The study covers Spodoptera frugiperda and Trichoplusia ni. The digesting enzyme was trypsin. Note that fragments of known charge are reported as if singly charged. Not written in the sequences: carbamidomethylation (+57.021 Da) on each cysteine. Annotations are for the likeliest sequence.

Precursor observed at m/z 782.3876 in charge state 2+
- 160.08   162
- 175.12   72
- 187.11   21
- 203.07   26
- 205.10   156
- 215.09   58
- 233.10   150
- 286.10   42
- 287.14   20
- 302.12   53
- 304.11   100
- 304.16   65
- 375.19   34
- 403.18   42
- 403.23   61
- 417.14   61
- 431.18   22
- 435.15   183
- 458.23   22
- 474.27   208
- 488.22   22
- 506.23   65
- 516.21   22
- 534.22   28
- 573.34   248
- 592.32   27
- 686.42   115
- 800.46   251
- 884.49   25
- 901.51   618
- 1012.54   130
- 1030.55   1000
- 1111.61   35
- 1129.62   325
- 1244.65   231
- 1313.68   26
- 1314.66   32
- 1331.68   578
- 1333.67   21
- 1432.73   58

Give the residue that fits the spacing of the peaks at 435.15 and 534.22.
Subtraction gives 99.07, which matches the residue mass of valine (V) (99.07).

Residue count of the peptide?
Residues: 14.

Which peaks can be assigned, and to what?
175.12: y1, 304.16: y2, 403.23: y3, 474.27: y4, 573.34: y5, 686.42: y6, 800.46: y7, 901.51: y8, 1030.55: y9, 1129.62: y10, 1244.65: y11, 1331.68: y12, 1432.73: y13, 233.10: b2, 435.15: b4, 534.22: b5, 884.49: y8-NH3, 1012.54: y9-H2O, 1111.61: y10-H2O, 1313.68: y12-H2O, 1314.66: y12-NH3, 215.09: b2-H2O, 302.12: b3-H2O, 417.14: b4-H2O, 516.21: b5-H2O, 205.10: a2, 506.23: a5, 203.07: internal-SD, 286.10: internal-TSD-H2O, 304.11: internal-TSD, 403.18: internal-TSDV, 431.18: internal-SDVE, 458.23: internal-ETNI

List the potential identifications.
* MTSDVETNIVAVER (almost certain, 99%)

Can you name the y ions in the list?
y1, y2, y3, y4, y5, y6, y7, y8, y9, y10, y11, y12 and y13.

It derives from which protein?
ABC-type glutathione-S-conjugate transporter (LOC113497341, A0A7E5VWF1, Trichoplusia ni), residues 1236 to 1249.